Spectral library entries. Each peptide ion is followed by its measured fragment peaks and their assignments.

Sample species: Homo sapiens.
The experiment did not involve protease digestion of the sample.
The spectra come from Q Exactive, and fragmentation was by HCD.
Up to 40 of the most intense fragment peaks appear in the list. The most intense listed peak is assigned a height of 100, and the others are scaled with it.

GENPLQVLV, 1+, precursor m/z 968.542
[70.066,14%] <P immonium>
[73.065,64%]
[75.045,28%]
[86.097,24%] <L/I immonium>
[113.060,13%]
[131.070,38%]
[147.102,100%]
[149.081,26%]
[183.149,21%]
[203.128,20%]
[211.144,15%]
[227.103,19%]
[228.134,12%]
[243.134,12%]
[301.114,24%] <b3>
[339.202,91%] <internal PLQ>
[398.167,25%] <b4>
[415.219,78%]
[438.272,46%] <internal PLQV>
[453.244,23%] <internal NPLQ>
[458.297,14%] <y4>
[483.257,20%]
[494.225,17%] <b5-NH3>
[511.260,18%]
[551.356,27%] <internal PLQVL>
[552.311,15%]
[622.283,29%] <b6-NH3>
[624.341,12%]
[625.359,11%]
[626.359,21%]
[627.353,18%]
[639.309,49%] <b6>
[668.433,30%] <y6>
[693.356,11%]
[704.324,17%]
[720.370,12%] <b7-H2O>
[721.351,65%] <b7-NH3>
[738.377,87%] <b7>
[834.435,19%] <b8-NH3>
[851.461,42%] <b8>
Match confidence: 99%